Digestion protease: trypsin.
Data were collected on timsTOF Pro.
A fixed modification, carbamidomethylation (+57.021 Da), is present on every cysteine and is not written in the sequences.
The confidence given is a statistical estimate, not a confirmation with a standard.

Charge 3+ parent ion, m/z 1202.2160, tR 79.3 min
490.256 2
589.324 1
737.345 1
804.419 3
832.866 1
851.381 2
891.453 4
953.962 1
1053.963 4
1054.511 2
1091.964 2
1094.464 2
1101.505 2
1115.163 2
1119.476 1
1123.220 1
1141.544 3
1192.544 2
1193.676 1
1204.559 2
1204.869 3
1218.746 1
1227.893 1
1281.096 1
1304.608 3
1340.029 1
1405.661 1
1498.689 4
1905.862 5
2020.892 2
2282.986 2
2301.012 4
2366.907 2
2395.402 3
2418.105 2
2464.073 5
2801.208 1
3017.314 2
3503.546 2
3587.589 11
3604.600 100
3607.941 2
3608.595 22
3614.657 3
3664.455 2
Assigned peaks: precursor = 3604.600; b(21) = 2464.073; b(20) = 2301.012; y(18)²⁺ = 1053.963; b(13) = 1498.689; y(8) = 891.453; y(7) = 804.419; y(10) = 1141.544; y(11) = 1304.608; y(21) = 2418.105; y(4) = 490.256; b(20)-H2O = 2282.986; y(9) = 1054.511; b(19)-NH3²⁺ = 1091.964; y(19)-H2O²⁺ = 1101.505; b(24) = 2801.208; y(5) = 589.324; y(12) = 1405.661
Interpretation: YVWDISHNDGPTISDPECLTYSYSSQVDTVR - good
Modifications: only the fixed ones; Formula: C157H230N40O56S; Error: +4.5 ppm; Backbone bonds with an ion: 10 of 30; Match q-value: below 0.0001; Stretches of unproven order: Y1-G10, P11-I13, S14-L19, S25-Q26, D28-R31